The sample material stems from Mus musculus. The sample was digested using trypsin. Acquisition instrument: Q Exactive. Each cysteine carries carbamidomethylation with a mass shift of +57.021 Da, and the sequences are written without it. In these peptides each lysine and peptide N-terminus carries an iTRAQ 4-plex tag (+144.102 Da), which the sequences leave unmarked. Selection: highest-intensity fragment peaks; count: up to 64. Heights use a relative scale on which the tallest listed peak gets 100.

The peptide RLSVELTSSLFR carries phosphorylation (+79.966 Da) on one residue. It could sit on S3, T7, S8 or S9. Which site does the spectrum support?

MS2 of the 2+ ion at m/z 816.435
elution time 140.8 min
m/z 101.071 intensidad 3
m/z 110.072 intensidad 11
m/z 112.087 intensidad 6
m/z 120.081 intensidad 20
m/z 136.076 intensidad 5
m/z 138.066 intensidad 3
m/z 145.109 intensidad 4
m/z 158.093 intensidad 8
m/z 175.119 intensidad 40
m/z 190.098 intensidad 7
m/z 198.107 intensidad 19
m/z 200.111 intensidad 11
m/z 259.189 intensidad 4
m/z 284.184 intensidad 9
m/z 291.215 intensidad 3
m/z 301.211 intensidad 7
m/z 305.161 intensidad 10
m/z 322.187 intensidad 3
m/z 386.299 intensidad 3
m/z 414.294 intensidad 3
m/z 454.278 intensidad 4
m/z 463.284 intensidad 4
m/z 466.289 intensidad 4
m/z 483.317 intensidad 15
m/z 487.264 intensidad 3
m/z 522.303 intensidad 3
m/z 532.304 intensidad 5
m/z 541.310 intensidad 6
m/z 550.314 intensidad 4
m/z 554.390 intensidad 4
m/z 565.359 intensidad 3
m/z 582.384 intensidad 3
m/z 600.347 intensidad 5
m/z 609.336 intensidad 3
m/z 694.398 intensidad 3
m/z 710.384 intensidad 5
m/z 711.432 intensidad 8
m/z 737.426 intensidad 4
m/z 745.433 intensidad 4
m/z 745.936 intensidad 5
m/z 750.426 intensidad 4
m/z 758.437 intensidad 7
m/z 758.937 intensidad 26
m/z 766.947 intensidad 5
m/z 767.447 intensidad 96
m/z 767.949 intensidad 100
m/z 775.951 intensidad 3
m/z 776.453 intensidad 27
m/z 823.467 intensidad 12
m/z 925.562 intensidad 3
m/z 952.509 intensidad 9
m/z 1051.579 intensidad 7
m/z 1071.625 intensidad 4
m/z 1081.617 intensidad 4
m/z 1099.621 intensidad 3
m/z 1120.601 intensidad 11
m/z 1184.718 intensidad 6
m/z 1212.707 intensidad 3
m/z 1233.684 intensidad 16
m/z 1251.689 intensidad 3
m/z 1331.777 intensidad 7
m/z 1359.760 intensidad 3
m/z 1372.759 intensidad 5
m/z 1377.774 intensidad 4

The modification lies on S3, hence RLS[+79.9663]VELTSSLFR. Modification at S3 explains y7 at 823.467, y8 at 952.509 and y9 at 1051.579; modification at T7 does not. Evidence: y7 at 823.467, y8 at 952.509 and y9 at 1051.579. Fits S3. Does not fit S8. y7 at 823.467, y8 at 952.509 and y9 at 1051.579 can be explained by S3 but not by S9.

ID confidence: 99%
Fragment assignments: 175.12 y1, 322.19 y2, 522.30 y4, 609.34 y5, 710.38 y6, 823.47 y7, 952.51 y8, 1051.58 y9, 301.21 b1, 414.29 b2, 158.09 y1-NH3, 305.16 y2-NH3, 1120.60 y10-H3PO4, 1233.68 y11-H3PO4, 483.32 b3-H3PO4, 582.38 b4-H3PO4, 711.43 b5-H3PO4, 925.56 b7-H3PO4, 463.28 b7-H3PO4^2, 1099.62 b9-H3PO4, 550.31 b9-H3PO4^2, 1212.71 b10-H3PO4, 386.30 a2, 767.45 parent-H3PO4^2, 112.09 imm R-NH3, 120.08 imm F, 145.11 cleaved tag, 767.95 parent-H3PO4^2 iso1